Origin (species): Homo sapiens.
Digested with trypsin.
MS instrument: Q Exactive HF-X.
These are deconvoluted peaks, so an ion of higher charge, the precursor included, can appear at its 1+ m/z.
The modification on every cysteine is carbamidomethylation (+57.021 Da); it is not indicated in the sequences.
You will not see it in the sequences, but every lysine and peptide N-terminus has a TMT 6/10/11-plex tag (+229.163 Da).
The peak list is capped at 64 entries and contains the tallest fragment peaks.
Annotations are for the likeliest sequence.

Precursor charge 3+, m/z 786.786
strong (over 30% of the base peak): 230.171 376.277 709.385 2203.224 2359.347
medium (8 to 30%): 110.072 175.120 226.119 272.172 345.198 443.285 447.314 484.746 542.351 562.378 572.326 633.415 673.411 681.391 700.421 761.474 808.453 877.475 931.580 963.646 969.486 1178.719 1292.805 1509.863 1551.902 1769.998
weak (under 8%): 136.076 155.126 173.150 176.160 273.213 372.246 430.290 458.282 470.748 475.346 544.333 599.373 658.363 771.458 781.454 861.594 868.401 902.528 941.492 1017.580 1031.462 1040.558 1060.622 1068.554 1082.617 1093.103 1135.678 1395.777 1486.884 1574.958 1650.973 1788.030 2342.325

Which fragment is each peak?
* 376.277 = y_1 +K
* 447.314 = y_2 +A
* 861.594 = y_4 +GK
* 1178.719 = y_7 +SET
* 345.198 = b_1 +D
* 458.282 = b_2 +L
* 572.326 = b_3 +N
* 709.385 = b_4 +H
* 808.453 = b_5 +V
* 484.746 = b_6^2 +C
* 1769.998 = y_12-NH3
* 430.290 = a_2
* 544.333 = a_3
* 681.391 = a_4
* 110.072 = imm H
* 230.171 = tag ion

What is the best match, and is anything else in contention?
DLNHVCVISETGKAK (high, 99%)

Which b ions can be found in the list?
b1, b2, b3, b4, b5 and b6.

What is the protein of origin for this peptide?
Hypoxanthine-guanine phosphoribosyltransferase (HPRT1, P00492), residues 201 to 215.